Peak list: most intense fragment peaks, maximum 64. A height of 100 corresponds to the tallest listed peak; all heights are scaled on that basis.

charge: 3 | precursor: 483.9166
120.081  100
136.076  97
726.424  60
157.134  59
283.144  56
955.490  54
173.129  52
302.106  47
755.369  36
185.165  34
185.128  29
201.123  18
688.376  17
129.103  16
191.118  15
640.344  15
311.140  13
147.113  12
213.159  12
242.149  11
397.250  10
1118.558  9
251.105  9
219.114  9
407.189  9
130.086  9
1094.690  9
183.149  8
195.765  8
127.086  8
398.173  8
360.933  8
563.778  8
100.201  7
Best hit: LAFYSLDNEHIK (confident, 99%)
Modifications: none
Formula: C67H100N16O20
Matched intensity: 72%
Bonds covered: 7 of 11
Measured neutral mass: 1448.728 Da
Annotation:
120.08	imm F
136.08	imm Y
157.13	a2
283.14	int. FY-CO
955.49	y8
173.13	int. SL-CO
755.37	y6
185.13	b2
201.12	int. SL
129.10	y1-H2O
191.12	int. AF-CO
640.34	y5
311.14	int. FY
147.11	y1
397.25	y3
1118.56	y9
251.11	int. YS
219.11	int. AF
130.09	y1-NH3
398.17	int. FYS

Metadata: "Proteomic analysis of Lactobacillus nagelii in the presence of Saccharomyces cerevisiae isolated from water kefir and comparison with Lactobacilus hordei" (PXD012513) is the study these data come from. Conditions of this sample: organism: Liquorilactobacillus hordei; strain: TMW 1.1822; material: whole culture cells; treatment: none (single culture); time: 10 hour; medium: water kefir medium. Digestion was done with trypsin. Which instrument and fragmentation? Q Exactive HF and HCD.